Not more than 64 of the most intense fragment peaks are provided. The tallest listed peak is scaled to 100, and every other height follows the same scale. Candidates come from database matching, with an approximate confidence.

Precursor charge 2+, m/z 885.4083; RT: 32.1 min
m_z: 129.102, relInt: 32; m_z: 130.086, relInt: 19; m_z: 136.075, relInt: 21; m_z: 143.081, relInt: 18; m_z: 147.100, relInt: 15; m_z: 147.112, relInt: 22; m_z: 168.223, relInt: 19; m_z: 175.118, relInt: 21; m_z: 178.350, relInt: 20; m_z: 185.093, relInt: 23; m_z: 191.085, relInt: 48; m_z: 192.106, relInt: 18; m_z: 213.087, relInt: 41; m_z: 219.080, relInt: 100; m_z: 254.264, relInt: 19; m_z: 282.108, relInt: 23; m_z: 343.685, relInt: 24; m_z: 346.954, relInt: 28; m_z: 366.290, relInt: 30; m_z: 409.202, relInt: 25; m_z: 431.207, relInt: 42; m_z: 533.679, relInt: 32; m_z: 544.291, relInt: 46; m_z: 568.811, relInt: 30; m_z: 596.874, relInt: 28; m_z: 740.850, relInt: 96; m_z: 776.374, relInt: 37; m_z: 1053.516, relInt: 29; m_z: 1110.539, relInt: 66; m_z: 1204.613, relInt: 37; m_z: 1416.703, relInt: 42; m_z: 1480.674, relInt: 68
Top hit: SMAPDSAGSQFFIM[Oxidation]HK, 0.90
Modified residues: oxidation on M14
Molecular formula: C77H116N20O24S2
Mass error: +6.1 ppm
Explained intensity: 60%
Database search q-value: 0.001
From protein: Peptidyl-prolyl cis-trans isomerase (ANACAC_00836, B0MBA9)
Position in protein: 97-112
Protein's organism: Anaerostipes caccae
Precursor neutral mass: 1768.802 Da
Order not shown by the fragments: S1-M2, P4-A7, S9-F12, M14-H15
Ions assigned: 219.080 b2, 740.850 y13(2+), 1480.674 y13, 1110.539 y9, 191.085 a2, 544.291 y4, 431.207 y3, 213.087 int(PD), 1204.613 y11-64, 129.102 y1-18, 1053.516 y8, 185.093 int(PD-28), 147.112 y1, 130.086 y1-17

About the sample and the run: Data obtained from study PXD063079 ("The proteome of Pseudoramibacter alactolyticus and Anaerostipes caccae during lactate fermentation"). Species in the dataset: Anaerostipes caccae and Pseudoramibacter alactolyticus. Digestion: trypsin. Setup: Q Exactive, HCD.